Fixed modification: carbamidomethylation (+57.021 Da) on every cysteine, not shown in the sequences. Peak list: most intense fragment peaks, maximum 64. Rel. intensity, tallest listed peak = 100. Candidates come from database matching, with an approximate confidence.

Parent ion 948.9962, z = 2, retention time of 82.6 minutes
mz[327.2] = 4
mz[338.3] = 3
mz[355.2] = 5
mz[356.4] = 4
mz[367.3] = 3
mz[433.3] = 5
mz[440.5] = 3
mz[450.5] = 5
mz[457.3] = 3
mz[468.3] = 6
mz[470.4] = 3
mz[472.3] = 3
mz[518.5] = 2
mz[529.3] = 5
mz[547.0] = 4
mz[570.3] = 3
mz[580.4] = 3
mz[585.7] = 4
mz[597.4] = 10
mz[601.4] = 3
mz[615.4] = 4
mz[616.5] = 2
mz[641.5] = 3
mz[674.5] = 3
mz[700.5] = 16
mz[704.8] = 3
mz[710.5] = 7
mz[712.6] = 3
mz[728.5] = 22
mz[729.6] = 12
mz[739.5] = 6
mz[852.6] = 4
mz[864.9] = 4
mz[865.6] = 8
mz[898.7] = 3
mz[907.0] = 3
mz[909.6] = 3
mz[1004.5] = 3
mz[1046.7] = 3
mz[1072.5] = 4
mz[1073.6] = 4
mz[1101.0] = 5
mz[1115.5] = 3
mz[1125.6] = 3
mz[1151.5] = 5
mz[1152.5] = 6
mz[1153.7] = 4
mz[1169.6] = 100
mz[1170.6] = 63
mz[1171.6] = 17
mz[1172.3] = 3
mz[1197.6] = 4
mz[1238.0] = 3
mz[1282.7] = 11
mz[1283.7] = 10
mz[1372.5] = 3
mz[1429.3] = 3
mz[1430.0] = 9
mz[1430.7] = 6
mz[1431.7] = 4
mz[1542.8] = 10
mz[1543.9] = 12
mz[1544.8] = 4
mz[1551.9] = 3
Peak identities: 1169.6 (y11), 1170.6 (y11 isotope), 728.5 (b7), 700.5 (a7), 729.6 (b7 isotope), 1282.7 (y12), 1283.7 (y12 isotope), 1542.8 (y14), 597.4 (b6-H2O), 710.5 (b7-H2O), 468.3 (b5), 1152.5 (y11-NH3), 739.5 (y7), 355.2 (b4), 1151.5 (y11-H2O), 327.2 (a4), 615.4 (b6), 1072.5 (y10), 852.6 (y8), 1153.7 (y11-NH3 isotope)
Proposed sequence: SPGIIFIPGYISTMN[Deamidated]GTK - 0.75; anything else - 0.25
Precursor neutral mass: 1895.978 Da

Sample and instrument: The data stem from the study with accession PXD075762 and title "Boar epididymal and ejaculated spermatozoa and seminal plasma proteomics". Organism of origin: Sus scrofa domesticus. SDS protein extraction, SDS-PAGE (4-20%) cut into 20 bands, in-gel digestion, C18 zip-tip cleanup; nanoLC (PepMap C18 50 cm, 90 min gradient) on LTQ Orbitrap Velos, positive DDA top-20 CID. The sample: strain: Pietrain; material: epididymal spermatozoa; health: mature fertile; fraction: gel band 14; extract: SDS extraction, SDS-PAGE in-gel tryptic digest. Proteolytic enzyme: trypsin. Fragmentation: CID; instrument: LTQ Orbitrap Velos. MS2 resolution: low (0.5 m/z tolerance).